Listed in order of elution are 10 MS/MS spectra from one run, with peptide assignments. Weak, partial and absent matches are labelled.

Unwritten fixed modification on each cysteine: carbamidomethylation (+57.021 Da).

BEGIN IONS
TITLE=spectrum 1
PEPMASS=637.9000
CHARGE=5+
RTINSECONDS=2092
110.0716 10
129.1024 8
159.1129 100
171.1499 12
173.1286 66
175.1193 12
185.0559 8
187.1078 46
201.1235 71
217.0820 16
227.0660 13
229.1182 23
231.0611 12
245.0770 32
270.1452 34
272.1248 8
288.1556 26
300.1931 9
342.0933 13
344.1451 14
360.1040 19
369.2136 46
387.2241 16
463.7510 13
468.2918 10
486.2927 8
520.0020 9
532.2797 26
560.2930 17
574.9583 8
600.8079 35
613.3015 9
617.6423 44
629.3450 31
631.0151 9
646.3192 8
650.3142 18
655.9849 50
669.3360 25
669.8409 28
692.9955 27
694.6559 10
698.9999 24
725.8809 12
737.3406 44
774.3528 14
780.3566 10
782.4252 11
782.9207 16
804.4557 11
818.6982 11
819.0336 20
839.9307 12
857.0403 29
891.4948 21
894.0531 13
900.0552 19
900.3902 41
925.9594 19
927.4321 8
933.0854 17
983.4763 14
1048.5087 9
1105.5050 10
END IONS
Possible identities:
#1 SLEGTKN[Deamidated]NMDENMDESDKRKCSRSPKK | 0.35
#2 SLEGTKNN[Deamidated]MDENMDESDKRKCSRSPKK | 0.20
Peaks accounted for (best match):
- 201.1235: b2
- 173.1286: a2
- 655.9849: y16 3+
- 737.3406: y18 3+
- 288.1556: y7 3+
- 698.9999: y17 3+
- 819.0336: y20 3+
- 983.4763: y16 2+
- 1105.5050: y18 2+
- 129.1024: y1-H2O

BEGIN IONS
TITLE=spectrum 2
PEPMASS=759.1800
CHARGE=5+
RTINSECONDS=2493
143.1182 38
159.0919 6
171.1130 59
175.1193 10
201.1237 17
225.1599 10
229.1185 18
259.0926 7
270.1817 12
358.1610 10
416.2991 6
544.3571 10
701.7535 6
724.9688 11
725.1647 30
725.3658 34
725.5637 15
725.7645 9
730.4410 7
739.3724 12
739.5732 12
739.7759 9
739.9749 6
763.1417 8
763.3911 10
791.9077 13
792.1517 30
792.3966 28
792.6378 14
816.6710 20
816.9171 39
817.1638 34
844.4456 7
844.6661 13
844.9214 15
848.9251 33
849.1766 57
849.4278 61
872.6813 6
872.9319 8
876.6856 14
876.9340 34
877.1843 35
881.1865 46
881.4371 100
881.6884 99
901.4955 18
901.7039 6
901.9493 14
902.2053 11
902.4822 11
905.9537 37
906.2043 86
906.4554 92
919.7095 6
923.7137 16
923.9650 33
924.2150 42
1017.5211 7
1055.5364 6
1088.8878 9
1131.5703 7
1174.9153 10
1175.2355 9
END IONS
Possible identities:
#1 VAVEEVDEEGKFVRLRN[Deamidated]KSNEDQSMGNWQIKR | 0.30
#2 VAVEEVDEEGKFVRLRNKSN[Deamidated]EDQSMGNWQIKR | 0.25
#3 VAVEEVDEEGKFVRLRNKSNEDQ[Deamidated]SMGNWQIKR | 0.15
#4 VAVEEVDEEGKFVRLRNKSNEDQSMGN[Deamidated]WQIKR | 0.15
Peaks accounted for (best match):
- 171.1130: b2
- 143.1182: a2
- 725.3658: y30 5+ 13C
- 725.1647: y30 5+
- 901.4955: y7
- 725.5637: y30 5+ 13C2
- 901.9493: y15-H2O 2+
- 270.1817: b3
- 739.3724: y31 5+
- 739.5732: y31 5+ 13C
- 175.1193: y1
- 544.3571: y4
- 1174.9153: y29 3+
- 739.7759: y31 5+ 13C2
- 1088.8878: y27 3+
- 725.7645: y30 5+ 13C3
- 730.4410: y5
- 1017.5211: y25 3+
- 739.9749: y31 5+ 13C3
- 416.2991: y3
- 159.0919: imm W

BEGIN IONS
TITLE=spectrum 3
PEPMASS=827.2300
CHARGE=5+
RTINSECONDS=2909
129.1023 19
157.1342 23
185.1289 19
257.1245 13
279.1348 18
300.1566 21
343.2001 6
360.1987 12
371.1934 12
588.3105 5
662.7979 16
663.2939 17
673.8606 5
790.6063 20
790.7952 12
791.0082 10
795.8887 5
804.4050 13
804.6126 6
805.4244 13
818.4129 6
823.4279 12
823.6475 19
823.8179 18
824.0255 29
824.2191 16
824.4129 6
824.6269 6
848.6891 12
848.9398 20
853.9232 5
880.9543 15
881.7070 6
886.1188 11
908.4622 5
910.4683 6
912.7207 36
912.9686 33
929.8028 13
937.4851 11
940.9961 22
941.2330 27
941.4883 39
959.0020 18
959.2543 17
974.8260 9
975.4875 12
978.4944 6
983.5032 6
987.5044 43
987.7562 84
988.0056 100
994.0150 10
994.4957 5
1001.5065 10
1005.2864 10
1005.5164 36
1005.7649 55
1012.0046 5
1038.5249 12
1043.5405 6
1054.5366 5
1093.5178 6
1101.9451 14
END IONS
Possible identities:
#1 LADALQELRAQHEDQVEQYKKELEKTYSAKLDNAR selected as M+1 | 0.90
Peaks accounted for:
- 157.1342: a2
- 300.1566: b3
- 185.1289: b2
- 360.1987: y3
- 823.4279: precursor-H2O 5+
- 371.1934: b4
- 886.1188: y22 3+
- 974.8260: y24 3+
- 343.2001: a4
- 588.3105: y5
- 673.8606: b12 2+
- 795.8887: b14 2+

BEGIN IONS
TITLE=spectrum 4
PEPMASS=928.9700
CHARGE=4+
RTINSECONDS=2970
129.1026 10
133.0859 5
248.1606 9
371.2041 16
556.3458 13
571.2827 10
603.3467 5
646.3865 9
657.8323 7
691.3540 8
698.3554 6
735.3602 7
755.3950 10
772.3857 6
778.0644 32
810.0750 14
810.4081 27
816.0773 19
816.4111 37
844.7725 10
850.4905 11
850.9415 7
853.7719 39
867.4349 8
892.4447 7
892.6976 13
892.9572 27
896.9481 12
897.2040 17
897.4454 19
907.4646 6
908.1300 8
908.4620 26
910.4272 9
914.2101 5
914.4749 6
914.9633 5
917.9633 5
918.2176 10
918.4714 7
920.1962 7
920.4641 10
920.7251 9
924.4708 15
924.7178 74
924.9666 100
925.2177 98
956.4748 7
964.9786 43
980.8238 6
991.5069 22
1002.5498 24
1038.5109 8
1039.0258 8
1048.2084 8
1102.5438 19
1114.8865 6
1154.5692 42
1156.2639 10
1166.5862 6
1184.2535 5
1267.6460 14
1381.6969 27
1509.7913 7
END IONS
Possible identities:
#1 RVDAENRLQTMKEELDFQKNIYSEELRETK | 0.90
Peaks accounted for:
- 924.9666: precursor-NH3 4+ 13C
- 925.2177: precursor-NH3 4+ 13C2
- 924.7178: precursor-NH3 4+
- 964.9786: b16 2+
- 1154.5692: y9
- 853.7719: b21 3+
- 816.4111: b20 3+ 13C
- 778.0644: b19 3+
- 892.9572: y14 2+
- 1381.6969: y11
- 991.5069: y8
- 816.0773: b20 3+
- 1102.5438: b18 2+
- 371.2041: b3
- 924.4708: precursor-H2O 4+
- 1267.6460: y10
- 920.4641: y22 3+
- 571.2827: b5
- 129.1026: y1-H2O
- 755.3950: y12 2+
- 248.1606: y2
- 646.3865: y5
- 1048.2084: y25 3+
- 908.1300: b22 3+
- 1038.5109: b17 2+
- 691.3540: y11 2+
- 735.3602: b18 3+
- 1509.7913: y12
- 956.4748: b16-NH3 2+
- 657.8323: b11 2+
- 1114.8865: y27 3+
- 1166.5862: b19 2+
- 907.4646: b15 2+

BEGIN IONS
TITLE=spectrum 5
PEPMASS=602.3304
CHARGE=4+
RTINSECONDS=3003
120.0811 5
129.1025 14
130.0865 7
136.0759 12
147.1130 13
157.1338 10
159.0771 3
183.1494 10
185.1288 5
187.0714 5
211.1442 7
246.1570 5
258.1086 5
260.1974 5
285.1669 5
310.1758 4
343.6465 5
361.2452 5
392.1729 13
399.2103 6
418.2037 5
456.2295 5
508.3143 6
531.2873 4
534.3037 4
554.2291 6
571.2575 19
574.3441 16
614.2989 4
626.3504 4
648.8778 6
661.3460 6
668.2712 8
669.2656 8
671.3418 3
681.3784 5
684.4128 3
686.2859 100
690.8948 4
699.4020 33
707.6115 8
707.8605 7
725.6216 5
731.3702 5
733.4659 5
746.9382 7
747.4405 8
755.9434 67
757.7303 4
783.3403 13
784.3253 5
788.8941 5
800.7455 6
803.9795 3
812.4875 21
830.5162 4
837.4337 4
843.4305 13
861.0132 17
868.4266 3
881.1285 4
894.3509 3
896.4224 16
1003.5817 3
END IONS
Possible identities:
#1 RQNGDDPLLTYRFPPKFTLK | 0.99
Peaks accounted for:
- 686.2859: b6
- 755.9434: y12 2+
- 699.4020: y11 2+
- 812.4875: y13 2+
- 571.2575: b5
- 861.0132: y14 2+
- 574.3441: y14 3+
- 896.4224: b8
- 129.1025: y1-H2O
- 392.1729: b7 2+
- 783.3403: b7
- 147.1130: y1
- 136.0759: imm Y
- 183.1494: internal PL-CO
- 669.2656: b6-NH3
- 668.2712: b6-H2O
- 747.4405: y12-H2O 2+ 13C
- 211.1442: internal PL
- 130.0865: y1-NH3
- 746.9382: y12-H2O 2+
- 648.8778: y10 2+
- 399.2103: b3
- 554.2291: b5-NH3
- 508.3143: y4
- 456.2295: b4
- 733.4659: y6
- 361.2452: y3
- 260.1974: y2
- 343.6465: b6 2+
- 120.0811: imm F
- 788.8941: b13 2+
- 285.1669: b2
- 830.5162: y7
- 690.8948: y11-NH3 2+
- 534.3037: internal LTYR
- 531.2873: y18 4+
- 868.4266: a8
- 684.4128: internal PPKFTL
- 803.9795: y13-NH3 2+

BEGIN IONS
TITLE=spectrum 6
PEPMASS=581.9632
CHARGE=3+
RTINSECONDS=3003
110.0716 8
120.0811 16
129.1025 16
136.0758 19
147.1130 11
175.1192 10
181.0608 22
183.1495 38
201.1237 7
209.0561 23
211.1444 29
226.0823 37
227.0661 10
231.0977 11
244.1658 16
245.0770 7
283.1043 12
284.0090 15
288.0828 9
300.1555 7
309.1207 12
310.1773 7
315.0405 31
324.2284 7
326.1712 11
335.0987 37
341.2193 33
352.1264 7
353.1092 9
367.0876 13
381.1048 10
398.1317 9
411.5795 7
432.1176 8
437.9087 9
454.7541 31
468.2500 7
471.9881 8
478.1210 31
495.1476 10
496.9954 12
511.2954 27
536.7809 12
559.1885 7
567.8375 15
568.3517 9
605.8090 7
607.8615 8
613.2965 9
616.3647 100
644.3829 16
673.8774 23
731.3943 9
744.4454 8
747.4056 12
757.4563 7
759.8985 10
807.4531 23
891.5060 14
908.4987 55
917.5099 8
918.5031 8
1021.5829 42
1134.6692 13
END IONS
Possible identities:
#1 [Gln->pyro-Glu]-QNGDDPLLTYRFPPK | 0.99
Peaks accounted for:
- 616.3647: y10 2+
- 908.4987: y7
- 1021.5829: y8
- 183.1495: internal PL-CO
- 226.0823: b2
- 341.2193: y3
- 454.7541: y7 2+
- 211.1444: internal PL
- 511.2954: y8 2+
- 209.0561: b2-NH3
- 673.8774: y11 2+
- 807.4531: y6
- 136.0758: imm Y
- 129.1025: y1-H2O
- 644.3829: y5
- 244.1658: y2
- 120.0811: imm F
- 567.8375: y9 2+
- 1134.6692: y9
- 283.1043: b3
- 147.1130: y1
- 326.1712: internal DPL
- 759.8985: y13 2+
- 495.1476: b5-H2O
- 381.1048: b4-NH3
- 398.1317: b4
- 288.0828: internal GDD
- 731.3943: y12 2+
- 744.4454: internal PLLTYR
- 324.2284: internal PLL

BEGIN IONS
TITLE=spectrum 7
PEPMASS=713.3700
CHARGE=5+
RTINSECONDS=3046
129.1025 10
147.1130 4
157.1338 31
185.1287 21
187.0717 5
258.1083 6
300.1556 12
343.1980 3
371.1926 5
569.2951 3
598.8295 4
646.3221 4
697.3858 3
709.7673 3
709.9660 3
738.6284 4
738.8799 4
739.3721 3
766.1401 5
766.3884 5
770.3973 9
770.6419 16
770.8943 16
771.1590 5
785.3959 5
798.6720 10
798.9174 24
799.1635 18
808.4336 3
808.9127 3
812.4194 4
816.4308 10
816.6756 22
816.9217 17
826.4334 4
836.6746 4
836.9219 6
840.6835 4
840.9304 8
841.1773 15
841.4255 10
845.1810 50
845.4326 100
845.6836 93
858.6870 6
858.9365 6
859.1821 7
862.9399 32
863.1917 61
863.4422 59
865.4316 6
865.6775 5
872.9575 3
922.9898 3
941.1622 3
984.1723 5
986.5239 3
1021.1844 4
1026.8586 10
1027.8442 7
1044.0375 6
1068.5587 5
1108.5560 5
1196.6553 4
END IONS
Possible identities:
#1 LADALQELRAQHEDQVEQYKKELEKTYSAK selected as M+1 | 0.50
#2 LADALQ[Deamidated]ELRAQHEDQVEQYKKELEKTYSAK | 0.20
#3 LADALQELRAQ[Deamidated]HEDQVEQYKKELEKTYSAK | 0.20
Peaks accounted for (best match):
- 157.1338: a2
- 185.1287: b2
- 300.1556: b3
- 129.1025: y1-H2O
- 1026.8586: y25 3+
- 1044.0375: y17 2+
- 984.1723: y24 3+
- 371.1926: b4
- 1068.5587: y9
- 1108.5560: y18 2+
- 826.4334: y7
- 1196.6553: y10
- 598.8295: y10 2+
- 147.1130: y1
- 986.5239: y16 2+
- 343.1980: a4
- 872.9575: y14 2+
- 709.9660: precursor-NH3 5+ 13C
- 697.3858: y6
- 709.7673: precursor-NH3 5+
- 941.1622: y23 3+
- 808.4336: y13 2+
- 739.3721: y18 3+
- 569.2951: y5

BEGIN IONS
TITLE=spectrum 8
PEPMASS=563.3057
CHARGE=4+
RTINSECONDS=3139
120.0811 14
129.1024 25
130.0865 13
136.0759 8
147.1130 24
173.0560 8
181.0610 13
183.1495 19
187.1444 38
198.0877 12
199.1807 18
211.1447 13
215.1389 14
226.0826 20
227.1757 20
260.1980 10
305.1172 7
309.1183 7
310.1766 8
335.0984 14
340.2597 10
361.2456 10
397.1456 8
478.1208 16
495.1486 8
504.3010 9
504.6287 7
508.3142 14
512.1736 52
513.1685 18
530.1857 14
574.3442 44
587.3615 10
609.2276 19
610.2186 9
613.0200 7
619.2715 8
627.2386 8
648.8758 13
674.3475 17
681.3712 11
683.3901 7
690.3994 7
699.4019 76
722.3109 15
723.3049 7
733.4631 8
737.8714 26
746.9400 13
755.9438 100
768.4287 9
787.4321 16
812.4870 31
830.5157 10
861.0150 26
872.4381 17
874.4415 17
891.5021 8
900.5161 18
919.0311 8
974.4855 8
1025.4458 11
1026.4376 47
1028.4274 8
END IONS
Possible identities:
#1 QNGDDPLLTYRFPPKFTLK | 0.99
Peaks accounted for:
- 755.9438: y12 2+
- 699.4019: y11 2+
- 512.1736: b5-H2O
- 574.3442: y14 3+
- 187.1444: internal LT-CO
- 812.4870: y13 2+
- 861.0150: y14 2+
- 129.1024: y1-H2O
- 147.1130: y1
- 227.1757: internal LL
- 226.0826: b2-NH3
- 183.1495: internal PL-CO
- 609.2276: b6-H2O
- 199.1807: internal LL-CO
- 722.3109: b7-H2O
- 508.3142: y4
- 530.1857: b5
- 215.1389: internal LT
- 120.0811: imm F
- 130.0865: y1-NH3
- 746.9400: y12-H2O 2+
- 211.1447: internal PL
- 648.8758: y10 2+
- 361.2456: y3
- 830.5157: y7
- 260.1980: y2
- 504.3010: y12 3+
- 136.0759: imm Y
- 733.4631: y6
- 627.2386: b6
- 397.1456: b4-H2O
- 173.0560: internal GD
- 690.3994: y11-H2O 2+

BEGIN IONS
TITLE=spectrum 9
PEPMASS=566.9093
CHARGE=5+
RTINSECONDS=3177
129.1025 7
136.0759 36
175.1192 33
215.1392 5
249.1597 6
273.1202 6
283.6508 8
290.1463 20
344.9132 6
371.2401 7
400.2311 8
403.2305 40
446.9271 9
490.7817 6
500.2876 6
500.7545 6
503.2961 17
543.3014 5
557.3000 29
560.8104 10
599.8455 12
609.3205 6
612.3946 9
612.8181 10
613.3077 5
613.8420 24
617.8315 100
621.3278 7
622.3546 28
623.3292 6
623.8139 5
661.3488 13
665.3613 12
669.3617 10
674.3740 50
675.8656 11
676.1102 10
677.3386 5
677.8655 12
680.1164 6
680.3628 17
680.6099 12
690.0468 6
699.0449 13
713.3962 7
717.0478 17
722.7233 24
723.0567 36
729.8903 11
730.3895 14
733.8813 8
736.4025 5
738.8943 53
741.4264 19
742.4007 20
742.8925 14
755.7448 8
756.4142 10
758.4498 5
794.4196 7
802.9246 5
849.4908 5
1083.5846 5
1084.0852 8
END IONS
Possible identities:
#1 ITRLQEKEDLQELNDRLAVYIDR | 0.99
Peaks accounted for:
- 617.8315: y10 2+
- 738.8943: y12 2+
- 674.3740: y11 2+
- 403.2305: y3
- 136.0759: imm Y
- 723.0567: b18 3+ 13C
- 175.1192: y1
- 557.3000: b9 2+
- 722.7233: b18 3+
- 613.8420: b10 2+
- 290.1463: y2
- 741.4264: b6
- 503.2961: y8 2+
- 730.3895: y12-H2O 2+ 13C
- 661.3488: b16 3+
- 699.0449: b17 3+
- 677.8655: b11 2+
- 665.3613: y5
- 729.8903: y12-H2O 2+
- 560.8104: y9 2+
- 669.3617: b11-NH3 2+
- 733.8813: b12-NH3 2+
- 283.6508: y4 2+
- 755.7448: b19 3+
- 1084.0852: b18 2+ 13C
- 371.2401: b3
- 273.1202: y2-NH3
- 609.3205: b15 3+
- 490.7817: b8-H2O 2+
- 736.4025: y6
- 215.1392: b2
- 1083.5846: b18 2+
- 849.4908: y7
- 802.9246: y13 2+

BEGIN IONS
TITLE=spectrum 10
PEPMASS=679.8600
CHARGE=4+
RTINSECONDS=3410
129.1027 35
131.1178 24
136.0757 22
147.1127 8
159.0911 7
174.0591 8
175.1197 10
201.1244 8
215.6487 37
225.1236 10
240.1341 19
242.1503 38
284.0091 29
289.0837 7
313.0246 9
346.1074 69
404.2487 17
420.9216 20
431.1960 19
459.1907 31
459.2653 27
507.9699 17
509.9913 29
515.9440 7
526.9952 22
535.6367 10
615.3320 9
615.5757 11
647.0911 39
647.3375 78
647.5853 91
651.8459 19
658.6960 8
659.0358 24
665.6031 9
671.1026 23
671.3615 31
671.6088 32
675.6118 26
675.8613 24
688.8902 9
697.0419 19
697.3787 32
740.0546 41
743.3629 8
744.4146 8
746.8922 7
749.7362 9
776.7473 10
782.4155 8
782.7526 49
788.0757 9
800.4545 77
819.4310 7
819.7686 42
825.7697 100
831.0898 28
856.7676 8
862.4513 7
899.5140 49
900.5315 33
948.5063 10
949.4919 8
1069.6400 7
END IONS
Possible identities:
#1 LQEKEDLQ[Deamidated]ELNDRLAVYIDRVR | 0.55
#2 LQEKEDLQELN[Deamidated]DRLAVYIDRVR | 0.25
#3 LQEKEDLQELNDRLAVYIDRVR selected as M+1 | 0.10
Peaks accounted for (best match):
- 825.7697: y20 3+
- 782.7526: y19 3+
- 740.0546: y18 3+
- 242.1503: b2
- 215.6487: y3 2+
- 697.3787: y17 3+ 13C
- 459.2653: y11 3+
- 675.6118: precursor-NH3 4+
- 675.8613: precursor-NH3 4+ 13C
- 136.0757: imm Y
- 420.9216: y10 3+
- 697.0419: y17 3+
- 175.1197: y1
- 225.1236: b2-NH3
- 658.6960: y16 3+
- 743.3629: b6

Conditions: The sample comes from Homo sapiens. Cleaved with trypsin. Peptides were fragmented with HCD.